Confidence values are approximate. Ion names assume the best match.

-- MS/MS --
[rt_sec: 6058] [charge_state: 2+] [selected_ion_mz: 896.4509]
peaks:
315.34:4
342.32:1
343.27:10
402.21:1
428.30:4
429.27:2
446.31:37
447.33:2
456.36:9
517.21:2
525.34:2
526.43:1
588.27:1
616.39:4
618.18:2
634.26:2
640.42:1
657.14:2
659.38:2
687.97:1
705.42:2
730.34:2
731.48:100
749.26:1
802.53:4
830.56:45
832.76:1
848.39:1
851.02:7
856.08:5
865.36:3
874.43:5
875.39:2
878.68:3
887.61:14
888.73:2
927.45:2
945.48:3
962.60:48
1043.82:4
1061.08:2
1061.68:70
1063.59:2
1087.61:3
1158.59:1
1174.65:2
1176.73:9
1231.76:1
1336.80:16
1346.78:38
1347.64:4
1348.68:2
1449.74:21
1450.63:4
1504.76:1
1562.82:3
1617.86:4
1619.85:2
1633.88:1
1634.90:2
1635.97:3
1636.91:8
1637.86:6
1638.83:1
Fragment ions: y4 = 446.31, y6 = 618.18, y7 = 705.42, y8 = 865.36, y9 = 962.60, y10 = 1061.68, y11 = 1176.73, y12 = 1336.80, y13 = 1449.74, b1 = 343.27, b2 = 456.36, b3 = 616.39, b4 = 731.48, b5 = 830.56, b7 = 1087.61, b8 = 1174.65, b10 = 1346.78, b12 = 1504.76, b13 = 1617.86, y9-NH3 = 945.48, a1 = 315.34, a5 = 802.53, p-H2O++ = 887.61, y4 iso1 = 447.33, b10 iso1 = 1347.64, y13 iso1 = 1450.63
Proposed sequence: [TMT6plex]-ILC[Carbamidomethyl]DVPC[Carbamidomethyl]SGDGTLR [high]
Bonds covered: 11 of 13
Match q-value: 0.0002
Taxon: Paratrimastix pyriformis
Measured neutral mass: 1790.887 Da
Order not fixed by the main ion series: G9-D10, G11-T12

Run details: Sample origin: Paratrimastix pyriformis. Experimental condition: material: cells; tmt channels: differential centrifugation subcellular fractions (LOPIT). enzyme=trypsin. The mass spectrometer used was Orbitrap Fusion, with CID as the fragmentation method. MS2 resolution: low (0.5 m/z tolerance).